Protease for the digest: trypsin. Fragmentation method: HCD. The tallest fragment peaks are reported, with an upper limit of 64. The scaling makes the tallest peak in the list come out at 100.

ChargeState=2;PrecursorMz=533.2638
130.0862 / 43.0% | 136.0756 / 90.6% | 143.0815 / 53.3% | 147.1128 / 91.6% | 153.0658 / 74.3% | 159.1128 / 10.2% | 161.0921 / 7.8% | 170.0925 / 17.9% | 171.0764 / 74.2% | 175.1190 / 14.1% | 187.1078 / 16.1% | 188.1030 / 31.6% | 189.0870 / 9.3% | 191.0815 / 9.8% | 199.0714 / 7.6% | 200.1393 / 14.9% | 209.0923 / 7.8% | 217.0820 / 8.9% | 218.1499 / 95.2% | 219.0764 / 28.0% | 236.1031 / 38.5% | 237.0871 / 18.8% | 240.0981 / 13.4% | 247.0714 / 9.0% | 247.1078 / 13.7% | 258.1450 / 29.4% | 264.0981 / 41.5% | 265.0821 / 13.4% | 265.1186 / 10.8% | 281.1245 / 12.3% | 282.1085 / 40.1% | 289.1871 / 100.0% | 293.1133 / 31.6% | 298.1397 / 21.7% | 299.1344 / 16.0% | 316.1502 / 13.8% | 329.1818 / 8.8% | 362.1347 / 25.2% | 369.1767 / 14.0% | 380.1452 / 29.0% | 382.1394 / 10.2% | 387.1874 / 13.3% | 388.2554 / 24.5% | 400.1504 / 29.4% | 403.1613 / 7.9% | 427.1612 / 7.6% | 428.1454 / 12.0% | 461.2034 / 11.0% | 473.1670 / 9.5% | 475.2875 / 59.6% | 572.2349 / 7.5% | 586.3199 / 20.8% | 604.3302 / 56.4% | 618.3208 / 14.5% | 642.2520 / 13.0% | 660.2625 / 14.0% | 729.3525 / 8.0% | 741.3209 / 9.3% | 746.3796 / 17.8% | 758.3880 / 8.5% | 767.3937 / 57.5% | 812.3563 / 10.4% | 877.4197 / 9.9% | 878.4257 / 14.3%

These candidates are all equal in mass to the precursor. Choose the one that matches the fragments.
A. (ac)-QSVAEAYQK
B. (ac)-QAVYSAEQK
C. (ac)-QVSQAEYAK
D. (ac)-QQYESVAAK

D, namely (ac)-QQYESVAAK. Series b and y, matched ions: 2 for A, 2 for B, 3 for C and 9 for D.

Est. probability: 0.99
Peaks accounted for:
147.1128: y1
218.1499: y2
289.1871: y3
388.2554: y4
475.2875: y5
604.3302: y6
767.3937: y7
171.0764: b1
299.1344: b2
130.0862: y1-NH3
200.1393: y2-H2O
586.3199: y6-H2O
878.4257: y8-NH3
281.1245: b2-H2O
282.1085: b2-NH3
660.2625: b5-H2O
143.0815: a1
159.1128: int. SV-CO
187.1078: int. SV
189.0870: int. ES-CO
199.0714: int. ES-H2O
217.0820: int. ES
258.1450: int. SVA
265.1186: int. YE-CO
293.1133: int. YE
298.1397: int. ESV-H2O
316.1502: int. ESV
329.1818: int. SVAA
362.1347: int. YES-H2O
380.1452: int. YES
387.1874: int. ESVA
136.0756: immonium Y